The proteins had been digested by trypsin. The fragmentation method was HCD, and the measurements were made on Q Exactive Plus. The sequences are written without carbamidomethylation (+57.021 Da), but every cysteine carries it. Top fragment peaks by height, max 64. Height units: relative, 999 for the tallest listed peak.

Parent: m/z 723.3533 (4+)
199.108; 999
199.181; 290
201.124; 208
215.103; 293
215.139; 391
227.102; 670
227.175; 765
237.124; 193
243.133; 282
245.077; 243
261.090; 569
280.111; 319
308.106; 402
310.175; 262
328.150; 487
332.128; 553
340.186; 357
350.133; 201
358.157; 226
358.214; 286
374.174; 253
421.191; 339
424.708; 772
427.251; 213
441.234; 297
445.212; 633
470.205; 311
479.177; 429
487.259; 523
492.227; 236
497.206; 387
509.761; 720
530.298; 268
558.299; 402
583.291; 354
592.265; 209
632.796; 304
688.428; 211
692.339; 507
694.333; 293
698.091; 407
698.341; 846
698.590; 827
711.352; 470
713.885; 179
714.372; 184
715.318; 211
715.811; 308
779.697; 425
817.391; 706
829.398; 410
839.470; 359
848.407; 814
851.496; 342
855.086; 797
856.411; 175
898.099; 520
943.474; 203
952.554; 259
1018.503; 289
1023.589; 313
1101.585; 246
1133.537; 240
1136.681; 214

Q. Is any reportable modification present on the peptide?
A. The answer is no.

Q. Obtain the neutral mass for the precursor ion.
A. By the relation M = (m/z − 1.00728) × 4, M is 2889.384 Da.

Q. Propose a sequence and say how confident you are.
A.
1. TPELLFRPELNNSDMDGIHQLCYK, probability 0.99

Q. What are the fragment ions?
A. y2 310.18 | y3 470.21 | y4 583.29 | y5 711.35 | y6 848.41 | y6++ 424.71 | y8++ 509.76 | y9 1133.54 | y10++ 632.80 | y19+++ 779.70 | y20+++ 817.39 | y21+++ 855.09 | y22+++ 898.10 | y23++++ 698.09 | b2 199.11 | b3 328.15 | b4 441.23 | b7-H2O 839.47 | internal-PEL 340.19 | y23++++ M+1 698.34 | y23++++ M+2 698.59